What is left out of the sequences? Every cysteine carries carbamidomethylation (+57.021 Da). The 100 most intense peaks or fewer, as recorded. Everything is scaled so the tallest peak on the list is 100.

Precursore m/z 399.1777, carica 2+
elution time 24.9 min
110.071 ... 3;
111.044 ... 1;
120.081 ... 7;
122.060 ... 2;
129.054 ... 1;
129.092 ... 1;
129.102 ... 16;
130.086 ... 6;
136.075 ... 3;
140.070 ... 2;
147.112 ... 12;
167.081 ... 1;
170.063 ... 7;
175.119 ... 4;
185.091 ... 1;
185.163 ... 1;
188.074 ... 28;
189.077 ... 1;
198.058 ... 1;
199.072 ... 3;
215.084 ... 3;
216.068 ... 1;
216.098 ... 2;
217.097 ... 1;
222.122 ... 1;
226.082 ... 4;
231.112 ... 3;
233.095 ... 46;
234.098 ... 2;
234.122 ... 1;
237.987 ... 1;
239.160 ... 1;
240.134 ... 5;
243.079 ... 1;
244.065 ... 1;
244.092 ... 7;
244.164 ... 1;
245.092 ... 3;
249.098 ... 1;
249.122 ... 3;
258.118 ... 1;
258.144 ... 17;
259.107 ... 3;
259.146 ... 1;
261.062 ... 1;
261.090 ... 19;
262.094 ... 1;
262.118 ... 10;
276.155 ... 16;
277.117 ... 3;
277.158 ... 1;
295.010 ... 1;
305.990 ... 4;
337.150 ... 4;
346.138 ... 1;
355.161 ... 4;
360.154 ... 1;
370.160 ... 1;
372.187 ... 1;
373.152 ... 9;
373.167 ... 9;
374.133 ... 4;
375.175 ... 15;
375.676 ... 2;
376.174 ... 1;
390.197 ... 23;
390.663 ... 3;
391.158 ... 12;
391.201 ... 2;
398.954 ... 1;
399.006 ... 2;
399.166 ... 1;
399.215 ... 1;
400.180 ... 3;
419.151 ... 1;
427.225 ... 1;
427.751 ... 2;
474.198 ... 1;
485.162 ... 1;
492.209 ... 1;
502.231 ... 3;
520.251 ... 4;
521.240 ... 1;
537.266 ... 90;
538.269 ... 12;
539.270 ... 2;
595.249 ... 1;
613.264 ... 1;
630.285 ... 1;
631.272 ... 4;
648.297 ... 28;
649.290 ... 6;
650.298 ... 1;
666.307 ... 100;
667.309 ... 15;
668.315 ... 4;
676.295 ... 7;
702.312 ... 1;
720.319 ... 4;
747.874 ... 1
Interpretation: MEFNEK
Conf.: 0.99
Chemical formula: C34H52N8O12S
Monoisotopic mass: 796.3425 Da
Protein's organism: Homo sapiens
Precursor neutral mass: 796.341 Da
Ion assignments:
  147.112 y1
  276.155 y2
  390.197 y3
  537.266 y4
  666.307 y5
  261.090 b2
  129.102 y1-H2O
  130.086 y1-NH3
  258.144 y2-H2O
  372.187 y3-H2O
  373.167 y3-NH3
  648.297 y5-H2O
  243.079 b2-H2O
  233.095 a2
  390.663 precursor-NH3 2+
  216.098 internal-NE-CO
  226.082 internal-NE-H2O
  234.122 internal-FN-CO
  244.092 internal-NE
  249.122 internal-EF-CO
  259.107 internal-EF-H2O
  262.118 internal-FN
  277.117 internal-EF
  373.152 internal-EFN-H2O
  391.158 internal-EFN
  120.081 F immonium
  234.098 a2 isotope
  245.092 internal-NE isotope
  259.146 y2-H2O isotope
  262.094 b2 isotope
  277.158 y2 isotope
  391.201 y3 isotope
  538.269 y4 isotope
  539.270 y4 2nd isotope
  667.309 y5 isotope
  668.315 y5 2nd isotope

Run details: The biological source of the sample is Homo sapiens. Enzyme used for proteolysis: trypsin. Fragmented by HCD.